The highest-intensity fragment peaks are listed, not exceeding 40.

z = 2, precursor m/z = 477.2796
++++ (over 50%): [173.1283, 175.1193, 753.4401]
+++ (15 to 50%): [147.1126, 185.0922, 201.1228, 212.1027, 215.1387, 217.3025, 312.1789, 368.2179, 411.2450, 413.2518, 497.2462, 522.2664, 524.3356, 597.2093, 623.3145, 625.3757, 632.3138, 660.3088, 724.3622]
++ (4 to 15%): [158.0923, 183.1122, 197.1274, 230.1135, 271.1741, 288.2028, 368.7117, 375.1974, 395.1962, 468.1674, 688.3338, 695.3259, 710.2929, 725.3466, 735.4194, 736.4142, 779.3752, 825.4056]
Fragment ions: y1-NH3+ 158.09; a2+ 173.13; y1+ 175.12; b2-H2O+ 183.11; int. TI-H2O 197.13; b2+ 201.12; int. QT-H2O 212.10; int. TI 215.14; int. QT 230.11; y2+ 312.18; y6-H2O++ 368.22; y6-NH3++ 368.71; y3+ 411.25; y4+ 524.34; y5+ 625.38; y6-H2O+ 735.42; y6-NH3+ 736.41; y6+ 753.44
Best hit: TVQTIVHR (99%)
Mods: none; Share of listed intensity explained: 55%; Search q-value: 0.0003; Protein: Erbin (ERBIN, Q96RT1); Location: 497-504

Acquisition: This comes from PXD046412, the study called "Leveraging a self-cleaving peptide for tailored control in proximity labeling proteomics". The sample analysed here came from Homo sapiens. The sample: material: cells; extract: streptavidin pull-down of biotinylated proteins. The proteins underwent trypsin digestion. The peptides were measured on Q Exactive HF. Fragments with a clear isotope pattern were recalculated as singly charged ions.